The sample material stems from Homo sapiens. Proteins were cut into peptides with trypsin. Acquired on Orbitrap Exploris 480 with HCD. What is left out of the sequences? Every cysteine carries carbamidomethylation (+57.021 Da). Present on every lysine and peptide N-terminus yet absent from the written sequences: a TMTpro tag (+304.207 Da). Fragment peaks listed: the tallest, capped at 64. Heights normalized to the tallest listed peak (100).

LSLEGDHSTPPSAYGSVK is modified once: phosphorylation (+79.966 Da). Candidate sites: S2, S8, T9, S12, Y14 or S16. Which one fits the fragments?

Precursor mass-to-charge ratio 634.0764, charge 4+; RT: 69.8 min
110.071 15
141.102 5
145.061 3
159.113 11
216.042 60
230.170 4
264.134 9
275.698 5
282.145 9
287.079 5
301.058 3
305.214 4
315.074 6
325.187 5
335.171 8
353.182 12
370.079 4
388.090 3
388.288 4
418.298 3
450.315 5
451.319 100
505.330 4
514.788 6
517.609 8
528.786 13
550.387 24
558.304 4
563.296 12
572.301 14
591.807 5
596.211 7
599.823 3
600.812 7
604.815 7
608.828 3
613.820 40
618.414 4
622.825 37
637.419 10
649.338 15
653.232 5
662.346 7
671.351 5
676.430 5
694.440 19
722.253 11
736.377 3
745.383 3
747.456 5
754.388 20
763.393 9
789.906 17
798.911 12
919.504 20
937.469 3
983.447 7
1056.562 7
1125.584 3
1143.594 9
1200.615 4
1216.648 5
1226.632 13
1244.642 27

The modified site is Y14, giving LSLEGDHSTPPSAY(+79.97)GSVK. Ion(s) b12²⁺ at 763.393, b13²⁺ at 798.911 and y5 at 937.469: match for Y14, no match for S12. What is seen for y3 at 637.419 and y4 at 694.440 fits Y14 and does not fit S16. b9²⁺ at 622.825, b13²⁺ at 798.911 and b9 at 1244.642 can be matched with the modification on Y14, but not with it on T9.

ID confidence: fairly confident
Interpreted peaks: 110.071 imm H, 145.061 int. GS, 216.042 imm Y(ph), 264.134 int. PPS-H2O, 275.698 y2²⁺, 282.145 int. PPS, 287.079 int. AY(+79.97)-CO, 301.058 int. Y(+79.97)G, 305.214 intact tag, 315.074 int. AY(+79.97), 353.182 int. PPSA, 370.079 int. Y(+79.97)GS-H2O, 388.090 int. Y(+79.97)GS, 418.298 b1, 451.319 y1, 505.330 b2, 528.786 b7²⁺, 550.387 y2, 563.296 b8-H2O²⁺, 572.301 b8²⁺, 596.211 int. PPSAY(+79.97), 613.820 b9-H2O²⁺, 618.414 b3, 622.825 b9²⁺, 637.419 y3, 653.232 int. PPSAY(+79.97)G, 662.346 b10-H2O²⁺, 671.351 b10²⁺, 676.430 y4-H2O, 694.440 y4, 747.456 b4, 754.388 b12-H2O²⁺, 763.393 b12²⁺, 789.906 b13-H2O²⁺, 798.911 b13²⁺, 919.504 b6, 937.469 y5, 983.447 b16-H2O²⁺, 1056.562 b7, 1125.584 b8-H2O, 1143.594 b8, 1216.648 a9, 1226.632 b9-H2O, 1244.642 b9